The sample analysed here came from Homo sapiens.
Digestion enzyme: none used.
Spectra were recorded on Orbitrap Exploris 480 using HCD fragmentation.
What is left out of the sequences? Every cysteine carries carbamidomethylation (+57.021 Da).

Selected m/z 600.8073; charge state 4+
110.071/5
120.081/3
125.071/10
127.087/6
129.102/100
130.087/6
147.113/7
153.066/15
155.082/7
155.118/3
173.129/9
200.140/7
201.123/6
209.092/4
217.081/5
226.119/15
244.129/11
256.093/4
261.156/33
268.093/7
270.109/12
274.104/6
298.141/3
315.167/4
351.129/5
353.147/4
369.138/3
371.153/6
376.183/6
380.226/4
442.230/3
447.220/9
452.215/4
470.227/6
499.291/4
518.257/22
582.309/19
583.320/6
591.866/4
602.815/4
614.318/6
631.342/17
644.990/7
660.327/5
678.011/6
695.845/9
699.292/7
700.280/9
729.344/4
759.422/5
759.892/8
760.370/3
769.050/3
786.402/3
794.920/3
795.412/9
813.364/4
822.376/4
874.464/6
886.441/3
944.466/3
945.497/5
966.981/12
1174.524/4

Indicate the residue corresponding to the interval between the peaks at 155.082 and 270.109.
They sit 115.027 apart, and that matches aspartate (D) (residue mass 115.027).

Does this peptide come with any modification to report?
None to report.

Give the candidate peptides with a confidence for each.
PGDTVNDIAKANGTTADKIAADNK
Confidence: near certain

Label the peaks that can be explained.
{"y1-H2O+": 129.102, "y2+": 261.156, "y5+": 518.257, "y6+": 631.342, "b3+": 270.109, "y2-NH3+": 244.129, "y4+": 447.220, "b2+": 155.082, "y1+": 147.113, "b7+": 699.292, "b4+": 371.153, "y6-NH3+": 614.318, "GDT internal": 274.104, "y8+": 874.464, "y1-NH3+": 130.087, "b5+": 470.227, "y3+": 376.183, "a2+": 127.087, "y9+": 945.497, "b5-H2O+": 452.215, "b4-H2O+": 353.147, "y12++": 602.815, "GDT-H2O internal": 256.093, "TVN internal": 315.167, "y7++": 380.226, "a5+": 442.230, "y16-NH3++": 786.402, "y16++": 794.920}

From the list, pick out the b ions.
b2, b3, b4, b5 and b7.

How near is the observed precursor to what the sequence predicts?
Theory gives m/z 600.8055; the error is then +3.0 ppm.

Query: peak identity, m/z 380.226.
m/z 380.226 is labelled y7++, which refers to the last 7 residues (KIAADNK), charge 2+.

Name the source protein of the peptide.
Immunoglobulin G-binding protein A (spa, P38507, Staphylococcus aureus), residues 419 to 442.